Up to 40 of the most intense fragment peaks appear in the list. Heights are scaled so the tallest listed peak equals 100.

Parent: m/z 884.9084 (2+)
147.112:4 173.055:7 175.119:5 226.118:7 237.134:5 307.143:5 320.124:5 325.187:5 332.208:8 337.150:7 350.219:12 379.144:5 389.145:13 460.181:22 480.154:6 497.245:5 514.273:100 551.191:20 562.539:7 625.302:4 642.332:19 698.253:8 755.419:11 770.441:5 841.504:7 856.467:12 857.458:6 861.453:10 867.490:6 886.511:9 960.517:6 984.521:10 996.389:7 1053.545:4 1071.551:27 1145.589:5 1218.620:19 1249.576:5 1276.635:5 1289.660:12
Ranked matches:
1) (carb)-EFC(cam)AFSQTLQPQNR [99%]
PTMs: carbamylation on the N-terminus and carbamidomethylation on C3 | Monoisotopic mass: 1767.7999 Da | Precursor error: +1.3 ppm | Share of listed intensity explained: 66% | Residues the ladder does not order: P11-N13
Marked peaks: 175.119 y1; 514.273 y4; 642.332 y5; 755.419 y6; 856.467 y7; 984.521 y8; 1071.551 y9; 1218.620 y10; 1289.660 y11; 173.055 b1; 320.124 b2; 480.154 b3; 551.191 b4; 698.253 b5; 497.245 y4-17; 625.302 y5-17; 1053.545 y9-18; 996.389 b8-18; 226.118 QP internal; 379.144 FC(cam)A internal

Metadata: Organism of origin: Homo sapiens. Sample conditions: strain: NB4; material: cells; medium: RPMI-1640; method: label-free nanoLC-MS/MS, Q Exactive, Top10 HCD. Cleavage enzyme: trypsin. Method used for fragmentation: HCD.